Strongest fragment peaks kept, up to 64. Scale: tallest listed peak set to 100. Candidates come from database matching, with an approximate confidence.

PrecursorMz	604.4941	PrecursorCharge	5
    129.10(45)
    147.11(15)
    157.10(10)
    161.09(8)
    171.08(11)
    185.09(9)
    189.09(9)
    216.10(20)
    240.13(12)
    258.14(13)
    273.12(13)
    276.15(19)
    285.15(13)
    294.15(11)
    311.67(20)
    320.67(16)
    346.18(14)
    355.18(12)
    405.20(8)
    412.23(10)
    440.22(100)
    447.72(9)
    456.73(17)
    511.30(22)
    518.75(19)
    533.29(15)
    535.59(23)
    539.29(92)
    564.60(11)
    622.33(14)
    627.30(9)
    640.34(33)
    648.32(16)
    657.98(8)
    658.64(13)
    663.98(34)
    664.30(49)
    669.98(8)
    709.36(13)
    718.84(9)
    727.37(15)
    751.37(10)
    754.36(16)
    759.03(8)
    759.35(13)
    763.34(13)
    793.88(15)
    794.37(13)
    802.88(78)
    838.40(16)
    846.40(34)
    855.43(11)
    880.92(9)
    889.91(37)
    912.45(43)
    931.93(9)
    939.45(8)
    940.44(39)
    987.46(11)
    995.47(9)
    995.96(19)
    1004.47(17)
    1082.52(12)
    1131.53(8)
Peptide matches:
#1 RGPEVTSQGVQTSSPAC[Carbamidomethyl]KQEKDDKEEK (confidence 0.99)
Precursor error: -0.6 ppm | Matched intensity: 81% | Bond coverage: 19 of 26 | Protein match: Ataxin-2 (ATXN2, Q99700) | Protein's organism: Homo sapiens | Order not shown by the fragments: R1-E4, C17-K21
Matched peaks: 440.22 b4 | 539.29 b5 | 802.88 y13^2 | 129.10 y1-H2O | 912.45 b9 | 940.44 y16^2 | 889.91 y15^2 | 846.40 y14^2 | 640.34 b6 | 535.59 y13^3 | 511.30 a5 | 216.10 int. SQ | 311.67 b6-H2O^2 | 995.96 y17-NH3^2 | 276.15 y2 | 456.73 b9^2 | 1004.47 y17^2 | 648.32 y5 | 754.36 y12^2 | 320.67 b6^2 | 838.40 b8-NH3 | 793.88 y13-H2O^2 | 533.29 y4 | 727.37 b7 | 147.11 y1 | 622.33 b6-H2O | 285.15 int. QGV | 273.12 int. SQG | 258.14 y2-H2O | 763.34 y6 | 709.36 b7-H2O | 794.37 y13-NH3^2 | 355.18 b7-H2O^2 | 855.43 b8 | 564.60 y14^3 | 171.08 int. TS-H2O | 412.23 a4 | 157.10 int. GV | 189.09 int. TS | 995.47 y17-H2O^2 | 185.09 int. SP | 931.93 y16-NH3^2 | 627.30 y16^3 | 718.84 y11^2 | 447.72 b9-H2O^2 | 161.09 int. TS-CO | 669.98 y17^3 | 405.20 y3

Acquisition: The analysed material came from Homo sapiens. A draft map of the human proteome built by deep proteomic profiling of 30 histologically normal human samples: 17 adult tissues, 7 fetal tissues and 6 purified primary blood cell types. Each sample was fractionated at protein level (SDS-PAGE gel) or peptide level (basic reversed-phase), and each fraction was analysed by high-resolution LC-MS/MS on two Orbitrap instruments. Conditions of this sample: clinical group: histologically normal; time: fetal; material: heart; extract: basic reversed-phase peptide fractionation; method: basic reversed-phase fractionation, LTQ Orbitrap Elite; fraction: 02. Proteins were cut into peptides with trypsin. The peptide ions were fragmented by HCD.